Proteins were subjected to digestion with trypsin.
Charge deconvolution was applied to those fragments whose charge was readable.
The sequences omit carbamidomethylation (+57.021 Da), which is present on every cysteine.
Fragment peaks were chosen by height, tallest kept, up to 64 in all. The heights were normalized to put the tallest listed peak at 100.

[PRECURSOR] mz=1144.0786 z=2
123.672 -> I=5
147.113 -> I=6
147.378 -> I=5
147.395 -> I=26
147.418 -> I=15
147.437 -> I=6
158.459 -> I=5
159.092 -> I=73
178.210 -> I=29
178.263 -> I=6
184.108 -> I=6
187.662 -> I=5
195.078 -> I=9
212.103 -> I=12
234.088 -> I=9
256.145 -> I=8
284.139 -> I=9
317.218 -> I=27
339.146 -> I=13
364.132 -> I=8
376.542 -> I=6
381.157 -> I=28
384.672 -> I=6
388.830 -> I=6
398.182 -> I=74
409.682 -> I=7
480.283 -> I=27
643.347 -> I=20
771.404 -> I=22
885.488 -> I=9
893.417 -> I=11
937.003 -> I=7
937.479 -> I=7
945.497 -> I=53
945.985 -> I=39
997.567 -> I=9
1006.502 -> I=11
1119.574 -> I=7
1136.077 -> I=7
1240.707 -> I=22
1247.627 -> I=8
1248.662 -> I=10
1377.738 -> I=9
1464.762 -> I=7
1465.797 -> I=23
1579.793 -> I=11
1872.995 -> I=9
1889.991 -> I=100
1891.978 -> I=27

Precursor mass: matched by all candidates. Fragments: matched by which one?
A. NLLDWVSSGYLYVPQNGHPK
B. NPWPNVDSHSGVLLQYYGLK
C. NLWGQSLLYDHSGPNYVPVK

NPWPNVDSHSGVLLQYYGLK, listed as B. In terms of matched b and y ions, the counts are 1 for A, 14 for B and 2 for C.

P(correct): 0.99
Fragment ions: 1889.991 = y17, 398.182 = b3, 159.092 = immonium W, 945.497 = y17^2, 381.157 = b3-NH3, 480.283 = y4, 317.218 = y3, 1240.707 = y11, 771.404 = y6, 643.347 = y5, 212.103 = b2, 1579.793 = y14, 997.567 = y8, 195.078 = b2-NH3, 284.139 = internal-PW, 1377.738 = y12, 256.145 = internal-PW-CO, 1464.762 = y13, 147.113 = y1, 184.108 = a2